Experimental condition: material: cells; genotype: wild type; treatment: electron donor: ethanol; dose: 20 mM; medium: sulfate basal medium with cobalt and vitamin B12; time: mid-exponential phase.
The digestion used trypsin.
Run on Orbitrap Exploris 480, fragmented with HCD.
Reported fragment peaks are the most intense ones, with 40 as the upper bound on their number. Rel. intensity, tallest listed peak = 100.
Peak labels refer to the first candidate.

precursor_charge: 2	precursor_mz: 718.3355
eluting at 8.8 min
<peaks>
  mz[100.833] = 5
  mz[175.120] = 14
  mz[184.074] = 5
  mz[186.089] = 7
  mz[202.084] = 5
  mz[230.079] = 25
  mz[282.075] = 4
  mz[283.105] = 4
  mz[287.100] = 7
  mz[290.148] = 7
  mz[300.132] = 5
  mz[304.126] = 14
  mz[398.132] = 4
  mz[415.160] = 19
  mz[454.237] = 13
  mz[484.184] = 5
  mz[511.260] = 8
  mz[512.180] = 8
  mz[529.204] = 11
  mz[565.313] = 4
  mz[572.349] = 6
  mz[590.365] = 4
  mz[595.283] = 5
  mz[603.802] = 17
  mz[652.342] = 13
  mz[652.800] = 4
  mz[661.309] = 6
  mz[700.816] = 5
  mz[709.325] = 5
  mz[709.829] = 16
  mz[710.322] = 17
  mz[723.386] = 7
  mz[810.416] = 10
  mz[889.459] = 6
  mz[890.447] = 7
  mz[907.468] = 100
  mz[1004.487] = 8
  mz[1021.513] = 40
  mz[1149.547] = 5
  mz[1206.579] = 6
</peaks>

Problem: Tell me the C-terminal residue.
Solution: It is arginine (R).

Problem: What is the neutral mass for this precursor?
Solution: That works out to 1434.656 Da: (m/z − 1.00728) × 2.

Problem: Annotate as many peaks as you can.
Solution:
175.120,y1 +R
290.148,y2 +D
565.313,y4 +FK
652.342,y5 +S
723.386,y6 +A
810.416,y7 +S
907.468,y8 +P
454.237,y8++
1021.513,y9 +N
511.260,y9++
603.802,y11++ +GQ
661.309,y12++ +D
230.079,b2 +ND
287.100,b3 +G
415.160,b4 +Q
529.204,b5 +N
889.459,y8-H2O
890.447,y8-NH3
1004.487,y9-NH3
595.283,y11-NH3++
652.800,y12-NH3++
398.132,b4-NH3
512.180,b5-NH3
202.084,a2
709.325,precursor-H2O++
709.829,precursor-NH3++
186.089,internal-GQ
300.132,internal-GQN

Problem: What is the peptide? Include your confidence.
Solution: NDGQNPSASFKDR (prob. 99%)